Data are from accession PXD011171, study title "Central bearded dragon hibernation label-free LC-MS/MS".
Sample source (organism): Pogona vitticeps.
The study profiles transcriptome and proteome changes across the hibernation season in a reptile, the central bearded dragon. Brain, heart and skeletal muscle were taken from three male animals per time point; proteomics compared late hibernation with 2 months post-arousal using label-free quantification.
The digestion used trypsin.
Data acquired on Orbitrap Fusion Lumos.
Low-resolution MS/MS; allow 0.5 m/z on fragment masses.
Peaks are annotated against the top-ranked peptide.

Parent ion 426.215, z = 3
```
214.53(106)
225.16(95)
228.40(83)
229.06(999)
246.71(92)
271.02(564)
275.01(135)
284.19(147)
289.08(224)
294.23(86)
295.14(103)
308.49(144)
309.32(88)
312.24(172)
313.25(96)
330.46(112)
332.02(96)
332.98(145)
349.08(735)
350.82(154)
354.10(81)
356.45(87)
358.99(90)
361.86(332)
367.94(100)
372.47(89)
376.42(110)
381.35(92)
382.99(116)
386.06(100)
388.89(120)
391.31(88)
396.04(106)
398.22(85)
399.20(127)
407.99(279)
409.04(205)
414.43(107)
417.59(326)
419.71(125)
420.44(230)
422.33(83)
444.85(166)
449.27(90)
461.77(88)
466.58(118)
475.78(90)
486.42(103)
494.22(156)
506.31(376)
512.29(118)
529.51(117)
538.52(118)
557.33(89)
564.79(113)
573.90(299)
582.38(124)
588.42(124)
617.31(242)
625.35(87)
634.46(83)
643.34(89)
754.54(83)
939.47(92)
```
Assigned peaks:
- 275.01: y2 +KK
- 361.86: y3 +S
- 506.31: y5 +GS
- 538.52: y10(2+)
- 582.38: y11(2+) +S
- 386.06: b7(2+)
- 417.59: y8-H2O(2+)
- 449.27: y4 or b9-H2O(2+)
Top candidate: ISHSSMQGSSKK
Conf.: 99%
Not ruled out: nothing close
PTMs: none
Chemical formula: C51H89N17O19S
Theoretical neutral mass: 1275.6241 Da
Backbone bonds with an ion: 5 of 11
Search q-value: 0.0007
Taxon: Pogona vitticeps